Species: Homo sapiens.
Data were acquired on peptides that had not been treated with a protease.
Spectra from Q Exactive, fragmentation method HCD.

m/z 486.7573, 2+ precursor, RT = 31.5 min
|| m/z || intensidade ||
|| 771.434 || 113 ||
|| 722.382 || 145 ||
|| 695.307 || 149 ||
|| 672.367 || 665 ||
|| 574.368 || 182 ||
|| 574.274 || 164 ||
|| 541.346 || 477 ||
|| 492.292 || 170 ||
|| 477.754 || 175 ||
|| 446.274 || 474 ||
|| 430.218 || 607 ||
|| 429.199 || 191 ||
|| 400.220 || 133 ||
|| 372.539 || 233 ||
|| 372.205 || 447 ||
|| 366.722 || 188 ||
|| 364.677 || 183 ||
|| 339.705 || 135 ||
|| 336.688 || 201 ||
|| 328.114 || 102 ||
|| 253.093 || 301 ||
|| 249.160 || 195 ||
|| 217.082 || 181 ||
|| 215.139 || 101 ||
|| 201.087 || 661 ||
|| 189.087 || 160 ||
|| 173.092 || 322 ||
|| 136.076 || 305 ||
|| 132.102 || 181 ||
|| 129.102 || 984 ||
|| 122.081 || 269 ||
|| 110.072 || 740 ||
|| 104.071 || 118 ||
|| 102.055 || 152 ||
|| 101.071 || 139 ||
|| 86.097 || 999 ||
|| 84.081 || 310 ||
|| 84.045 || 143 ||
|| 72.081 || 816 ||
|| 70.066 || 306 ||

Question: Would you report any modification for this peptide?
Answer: The answer is yes: cyclisation to pyroglutamate on the N-terminus.

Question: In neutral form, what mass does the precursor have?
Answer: Applying (m/z − 1.00728) × 2 yields 971.500 Da.

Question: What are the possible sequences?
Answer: [Gln->pyro-Glu]-QESAKSARL 98%

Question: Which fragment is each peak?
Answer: 132.102 y1 | 446.274 y4 | 574.368 y5 | 366.722 y7^2+ | 328.114 b3 | 84.045 a1 | 477.754 precursor-H2O^2+ | 84.081 imm(K-NH3) | 86.097 imm(L/I) | 101.071 imm(Q) | 102.055 imm(E)